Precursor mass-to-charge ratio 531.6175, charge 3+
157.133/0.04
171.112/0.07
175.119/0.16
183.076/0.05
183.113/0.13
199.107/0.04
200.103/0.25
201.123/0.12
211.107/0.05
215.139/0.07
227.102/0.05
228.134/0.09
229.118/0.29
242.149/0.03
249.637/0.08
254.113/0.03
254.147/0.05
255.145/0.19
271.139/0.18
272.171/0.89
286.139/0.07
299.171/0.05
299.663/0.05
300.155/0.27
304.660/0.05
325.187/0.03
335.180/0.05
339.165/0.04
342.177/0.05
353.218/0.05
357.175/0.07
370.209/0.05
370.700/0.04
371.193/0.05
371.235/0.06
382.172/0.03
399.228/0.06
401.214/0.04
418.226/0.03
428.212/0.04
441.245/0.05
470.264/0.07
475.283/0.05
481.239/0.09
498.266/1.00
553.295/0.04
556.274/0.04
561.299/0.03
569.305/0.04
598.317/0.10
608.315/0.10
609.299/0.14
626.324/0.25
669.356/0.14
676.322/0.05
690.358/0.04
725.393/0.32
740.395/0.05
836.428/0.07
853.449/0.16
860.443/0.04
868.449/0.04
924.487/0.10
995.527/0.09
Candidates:
  LDAVAQAAQVQPEPR [very strong, 99%]
Mods: none
Elemental formula: C68H113N21O23
Calculated monoisotopic mass: 1591.8318 Da
Error: -0.7 ppm
Intensity explained: 85%
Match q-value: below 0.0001
Protein match: Mechanosensitive ion channel family protein (SPO1871, Q5LS97)
Ion assignments: 171.11 = internal AV, 175.12 = y(1), 199.11 = internal PE-CO, 200.10 = internal AQ, 201.12 = a(2), 211.11 = b(2)-H2O, 227.10 = internal PE, 228.13 = internal QV, 229.12 = b(2), 242.15 = internal AVA, 249.64 = y(4)^2, 255.15 = y(2)-NH3, 271.14 = internal AQA, 272.17 = y(2), 286.14 = internal DAV, 299.17 = internal VAQ, 300.16 = b(3), 304.66 = y(5)-H2O^2, 325.19 = internal VQP, 342.18 = internal AQAA, 357.18 = internal DAVA, 370.21 = internal AVAQ, 399.23 = b(4), 401.21 = y(3), 418.23 = y(7)-H2O^2, 470.26 = b(5), 481.24 = y(4)-NH3, 498.27 = y(4), 553.30 = y(10)-H2O^2, 598.32 = b(6), 608.32 = y(5)-H2O, 609.30 = y(5)-NH3, 626.32 = y(5), 669.36 = b(7), 725.39 = y(6), 740.40 = b(8), 836.43 = y(7)-NH3, 853.45 = y(7), 868.45 = b(9), 924.49 = y(8), 995.53 = y(9)

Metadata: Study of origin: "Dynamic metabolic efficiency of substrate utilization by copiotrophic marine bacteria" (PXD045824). The study's record names Alteromonas macleodii and Ruegeria pomeroyi DSS-3. Recorded for this sample: strain: DSS-3; material: cells; medium: acetate. Proteins were digested with trypsin. Acquisition instrument: Orbitrap Fusion.